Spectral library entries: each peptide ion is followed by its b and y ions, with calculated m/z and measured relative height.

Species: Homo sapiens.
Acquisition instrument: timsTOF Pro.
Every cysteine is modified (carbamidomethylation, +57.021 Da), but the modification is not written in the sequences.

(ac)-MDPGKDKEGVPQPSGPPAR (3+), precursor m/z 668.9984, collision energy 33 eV
440.2616 1000 [y4]
453.7432 941 [y9 2+]
584.3151 274 [y6]
596.3094 467 [y12 2+]
681.3679 733 [y7]
809.4265 422 [y8]
810.4286 452 [y16 2+]
858.9550 281 [y17 2+]
906.4792 808 [y9]
943.4189 511 [b8]
1000.4404 444 [b9]
1099.5088 467 [b10]

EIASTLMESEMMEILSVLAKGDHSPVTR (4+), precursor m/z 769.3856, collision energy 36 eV
243.1339 612 [b2]
314.1711 349 [b3]
348.6930 752 [y6 2+]
375.2350 1000 [y3]
434.7172 744 [y8 2+]
498.7647 302 [y9 2+]
559.3198 248 [y5]
590.8253 644 [y11 2+]
640.3595 574 [y12 2+]
683.8755 604 [y13 2+]
696.3787 434 [y6]
740.4175 822 [y14 2+]
796.9596 690 [y15 2+]
811.4057 434 [y7]
861.4809 589 [y16 2+]
868.4272 78 [y8]
927.0011 783 [y17 2+]
992.5214 721 [y18 2+]
996.5221 326 [y9]
1057.0426 542 [y19 2+]
1067.5592 233 [y10]
1100.5587 574 [y20 2+]
1132.5648 457 [b21 2+]
1165.0800 752 [y21 2+]
1180.6433 488 [y11]
1222.5330 388 [b11]
1230.6002 512 [y22 2+]

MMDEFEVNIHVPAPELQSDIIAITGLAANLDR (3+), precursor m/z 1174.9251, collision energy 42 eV
507.1578 288 [b4]
588.3100 1000 [y5]
614.3564 388 [y12 2+]
654.2262 288 [b5]
659.3471 518 [y6]
772.4312 365 [y7]
783.2688 412 [b6]
829.4526 376 [y8]
835.9572 347 [y16 2+]
882.3372 288 [b7]
930.5003 253 [y9]
990.9633 494 [b17 2+]
1005.5469 424 [y19 2+]
1043.5844 288 [y10]
1091.9928 588 [b19 2+]
1114.6215 477 [y11]
1205.0769 529 [b21 2+]
1227.7056 124 [y12]
1240.5955 394 [b22 2+]
1297.1375 259 [b23 2+]
1345.5916 112 [b11]
1347.6613 577 [b24 2+]
1432.7141 700 [b26 2+]

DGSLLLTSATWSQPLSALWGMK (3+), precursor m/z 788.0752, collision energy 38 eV
260.0877 532 [b3]
278.1533 766 [y2]
335.1747 474 [y3]
373.1718 851 [b4]
486.2558 1000 [b5]
501.7757 786 [y9 2+]
521.2541 792 [y4]
599.3399 955 [b6]
700.3876 383 [b7]
705.3752 630 [y6]
787.4196 351 [b8]
788.4030 396 [y14 2+]
792.4073 442 [y7]
858.4567 318 [b9]
905.4913 435 [y8]
959.5044 630 [b10]
1002.5441 870 [y9]
1130.6027 734 [y10]
1217.6348 403 [y11]
1232.6157 299 [b12]
1403.7140 559 [y12]
1504.7617 721 [y13]

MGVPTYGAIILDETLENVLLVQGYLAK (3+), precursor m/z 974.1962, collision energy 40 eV
288.1376 922 [b3]
551.3188 660 [y5]
649.3014 708 [b6]
679.3774 1000 [y6]
778.4457 796 [y7]
890.4440 417 [b9]
891.5298 903 [y8]
1003.5281 622 [b10]
1004.6139 320 [y9]

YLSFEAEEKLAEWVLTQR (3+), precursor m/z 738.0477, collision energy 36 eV
277.1547 283 [b2]
364.1867 548 [b3]
404.2252 420 [y3]
517.3093 420 [y4]
616.3777 708 [y5]
622.3615 365 [y10 2+]
641.3217 315 [b11 2+]
751.4041 708 [y12 2+]
786.9227 648 [y13 2+]
802.4570 557 [y6]
851.4440 402 [y14 2+]
924.9781 142 [y15 2+]
931.4996 320 [y7]
968.4942 1000 [y16 2+]
1002.5367 301 [y8]
1025.0363 375 [y17 2+]
1115.6207 434 [y9]
1243.7157 46 [y10]
1410.6787 105 [b12]

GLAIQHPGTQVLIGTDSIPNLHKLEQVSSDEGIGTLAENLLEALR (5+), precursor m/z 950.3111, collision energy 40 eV
359.2401 544 [y3]
479.2718 580 [y8 2+]
488.2827 1000 [y4]
551.8038 679 [b11 2+]
601.3668 451 [y5]
608.3459 643 [b12 2+]
620.3515 363 [b6]
621.8563 368 [y11 2+]
650.3670 415 [y12 2+]
664.8879 425 [b13 2+]
693.3986 430 [b14 2+]
706.9090 658 [y13 2+]
714.4509 285 [y6]
801.4359 311 [b16 2+]
828.4938 471 [y7]
901.4940 404 [b18 2+]
957.5364 109 [y8]
1003.5320 378 [b10]
1028.5735 617 [y9]
1102.6003 471 [b11]
1122.5713 425 [y21 2+]
1141.6576 337 [y10]
1575.3331 47 [b30 2+]

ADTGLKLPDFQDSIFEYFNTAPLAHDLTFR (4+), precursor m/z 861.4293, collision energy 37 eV
458.2245 611 [b5]
529.7795 802 [b10 2+]
535.2931 908 [y9 2+]
586.3195 802 [b6]
651.3223 817 [b12 2+]
651.3461 725 [y5]
678.3569 656 [y12 2+]
694.8383 924 [b13 2+]
699.4036 565 [b7]
751.8912 626 [y13 2+]
788.4050 870 [y6]
833.4229 374 [y14 2+]
859.4421 420 [y7]
889.4358 443 [b16 2+]
897.9441 687 [y15 2+]
911.4833 443 [b9]
970.9675 69 [b17 2+]
971.4783 641 [y16 2+]
972.5261 542 [y8]
1028.0204 588 [y17 2+]
1058.5516 328 [b10]
1069.5789 1000 [y9]
1129.0498 366 [y19 2+]
1140.6160 374 [y10]
1186.6102 153 [b11]
1241.6637 702 [y11]

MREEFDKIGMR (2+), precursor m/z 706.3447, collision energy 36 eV
363.1809 1000 [y3]
546.2341 467 [b4]
604.3599 755 [y5]
693.3025 667 [b5]
808.3294 533 [b6]
866.4553 389 [y7]
995.4979 689 [y8]
1124.5405 722 [y9]
1237.5704 911 [b10]

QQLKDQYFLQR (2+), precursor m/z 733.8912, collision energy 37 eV
257.1244 1000 [b2]
416.2616 613 [y3]
563.3300 432 [y4]
726.3933 667 [y5]
854.4519 784 [y6]
969.4789 297 [y7]
1097.5739 766 [y8]
1210.6578 306 [y9]